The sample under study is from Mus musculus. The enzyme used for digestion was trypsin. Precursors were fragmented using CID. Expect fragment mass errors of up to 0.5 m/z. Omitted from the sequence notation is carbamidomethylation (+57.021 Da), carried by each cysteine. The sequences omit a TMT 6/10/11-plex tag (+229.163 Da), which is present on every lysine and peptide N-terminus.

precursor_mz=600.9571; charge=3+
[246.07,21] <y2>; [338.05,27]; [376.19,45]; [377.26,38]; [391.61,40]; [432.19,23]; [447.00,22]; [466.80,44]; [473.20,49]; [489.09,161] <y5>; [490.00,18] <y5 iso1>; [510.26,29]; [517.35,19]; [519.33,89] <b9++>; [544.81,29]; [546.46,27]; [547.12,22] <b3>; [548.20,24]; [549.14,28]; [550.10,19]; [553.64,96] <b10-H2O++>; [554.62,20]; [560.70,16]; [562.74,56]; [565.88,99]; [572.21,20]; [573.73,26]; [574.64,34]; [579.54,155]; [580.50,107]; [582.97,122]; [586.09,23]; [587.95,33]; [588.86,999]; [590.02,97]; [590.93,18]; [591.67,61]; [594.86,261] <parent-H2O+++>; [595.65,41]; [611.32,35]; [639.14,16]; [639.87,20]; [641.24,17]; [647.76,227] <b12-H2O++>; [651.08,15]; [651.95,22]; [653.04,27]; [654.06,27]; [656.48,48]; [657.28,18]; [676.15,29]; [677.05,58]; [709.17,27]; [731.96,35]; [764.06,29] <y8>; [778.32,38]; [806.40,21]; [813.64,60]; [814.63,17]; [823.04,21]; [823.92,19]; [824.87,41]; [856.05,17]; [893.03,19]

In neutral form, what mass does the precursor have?
Subtract 1.00728 from the m/z and multiply the result by 3: 1799.849 Da.

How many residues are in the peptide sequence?
Number of residues: 17.

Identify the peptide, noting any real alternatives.
AFVGSDSGSSSTGDAAR
Confidence in the match: confident, 99%